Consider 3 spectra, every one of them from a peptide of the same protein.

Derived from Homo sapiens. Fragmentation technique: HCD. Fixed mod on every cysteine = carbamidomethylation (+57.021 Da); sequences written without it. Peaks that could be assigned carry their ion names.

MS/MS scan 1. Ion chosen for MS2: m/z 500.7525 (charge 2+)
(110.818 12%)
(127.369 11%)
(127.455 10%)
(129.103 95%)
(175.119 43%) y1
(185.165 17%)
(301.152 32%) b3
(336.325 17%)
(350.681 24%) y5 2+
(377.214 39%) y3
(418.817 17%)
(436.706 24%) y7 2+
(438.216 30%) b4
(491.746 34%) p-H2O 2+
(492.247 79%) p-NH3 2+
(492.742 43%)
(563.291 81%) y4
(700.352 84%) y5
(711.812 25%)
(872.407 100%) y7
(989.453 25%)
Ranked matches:
1. KGDHWTTR (99%)

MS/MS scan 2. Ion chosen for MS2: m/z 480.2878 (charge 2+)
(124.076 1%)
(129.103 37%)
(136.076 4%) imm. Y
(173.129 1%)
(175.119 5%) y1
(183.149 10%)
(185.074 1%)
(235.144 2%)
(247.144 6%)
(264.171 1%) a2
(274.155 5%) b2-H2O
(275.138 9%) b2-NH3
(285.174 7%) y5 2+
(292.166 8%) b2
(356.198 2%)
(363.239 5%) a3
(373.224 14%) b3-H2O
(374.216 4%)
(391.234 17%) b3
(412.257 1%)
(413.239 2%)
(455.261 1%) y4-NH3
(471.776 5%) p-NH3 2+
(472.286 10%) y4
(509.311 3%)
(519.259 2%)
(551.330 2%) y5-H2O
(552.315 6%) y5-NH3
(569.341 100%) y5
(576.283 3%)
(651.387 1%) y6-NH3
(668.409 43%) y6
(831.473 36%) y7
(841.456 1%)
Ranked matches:
1. KYVPPSLR (99%)

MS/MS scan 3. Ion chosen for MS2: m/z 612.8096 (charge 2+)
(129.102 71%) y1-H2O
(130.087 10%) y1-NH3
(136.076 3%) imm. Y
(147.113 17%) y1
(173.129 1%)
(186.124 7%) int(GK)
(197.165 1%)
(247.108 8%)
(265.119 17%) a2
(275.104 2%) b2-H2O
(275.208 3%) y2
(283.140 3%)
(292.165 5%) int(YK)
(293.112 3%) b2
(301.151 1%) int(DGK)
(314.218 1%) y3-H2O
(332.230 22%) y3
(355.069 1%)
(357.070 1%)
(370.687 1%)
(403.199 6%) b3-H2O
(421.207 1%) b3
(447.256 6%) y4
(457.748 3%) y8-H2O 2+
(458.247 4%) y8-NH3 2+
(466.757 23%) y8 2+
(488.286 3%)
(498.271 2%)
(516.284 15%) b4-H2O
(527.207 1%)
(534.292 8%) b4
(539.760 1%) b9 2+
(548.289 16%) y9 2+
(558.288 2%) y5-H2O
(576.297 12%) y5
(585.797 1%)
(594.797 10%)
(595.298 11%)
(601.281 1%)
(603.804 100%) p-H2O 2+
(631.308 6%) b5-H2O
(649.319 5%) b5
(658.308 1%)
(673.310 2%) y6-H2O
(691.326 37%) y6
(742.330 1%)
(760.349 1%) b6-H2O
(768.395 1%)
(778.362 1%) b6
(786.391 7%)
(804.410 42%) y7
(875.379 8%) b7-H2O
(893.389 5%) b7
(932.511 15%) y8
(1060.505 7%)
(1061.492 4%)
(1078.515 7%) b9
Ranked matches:
1. EYKIDEDGKK (99%)

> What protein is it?
Eukaryotic translation initiation factor 3 subunit G (EIF3G, O75821).

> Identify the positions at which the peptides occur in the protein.
EYKIDEDGKK (69-78), KGDHWTTR (161-168), KYVPPSLR (212-219).

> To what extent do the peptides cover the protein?
Together they cover 26 out of 320 residues (8%).